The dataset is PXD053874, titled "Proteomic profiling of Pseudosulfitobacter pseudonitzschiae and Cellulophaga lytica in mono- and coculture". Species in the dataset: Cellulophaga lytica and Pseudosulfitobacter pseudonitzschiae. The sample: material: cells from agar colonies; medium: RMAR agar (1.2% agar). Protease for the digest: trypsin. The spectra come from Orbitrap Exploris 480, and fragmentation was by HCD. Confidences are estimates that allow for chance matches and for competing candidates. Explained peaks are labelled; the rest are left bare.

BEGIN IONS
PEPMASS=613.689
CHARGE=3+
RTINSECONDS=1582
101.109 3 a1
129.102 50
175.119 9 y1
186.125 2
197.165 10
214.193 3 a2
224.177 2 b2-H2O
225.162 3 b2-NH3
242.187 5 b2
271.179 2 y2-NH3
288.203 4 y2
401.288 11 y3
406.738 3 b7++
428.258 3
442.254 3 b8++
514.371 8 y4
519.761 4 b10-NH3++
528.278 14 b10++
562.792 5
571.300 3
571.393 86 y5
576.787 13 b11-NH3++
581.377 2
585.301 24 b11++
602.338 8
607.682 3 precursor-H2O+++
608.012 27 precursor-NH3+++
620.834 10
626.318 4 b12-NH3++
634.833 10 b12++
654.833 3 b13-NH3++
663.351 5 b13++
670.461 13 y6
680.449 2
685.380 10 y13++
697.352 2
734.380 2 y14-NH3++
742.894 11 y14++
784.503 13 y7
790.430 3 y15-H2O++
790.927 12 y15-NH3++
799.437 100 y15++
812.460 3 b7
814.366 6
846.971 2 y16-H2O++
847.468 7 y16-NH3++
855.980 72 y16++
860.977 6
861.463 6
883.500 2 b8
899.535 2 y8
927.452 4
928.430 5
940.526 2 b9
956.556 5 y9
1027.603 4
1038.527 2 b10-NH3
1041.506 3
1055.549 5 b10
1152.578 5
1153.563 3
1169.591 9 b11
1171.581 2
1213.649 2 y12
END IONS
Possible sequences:
1. KILDRGEAGDNVGILLR (0.99)
Modified residues: none
Chemical formula: C79H139N25O25
Intensity explained: 79%
Bonds covered: 15 of 16
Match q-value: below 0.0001
Observed mass: 1838.045 Da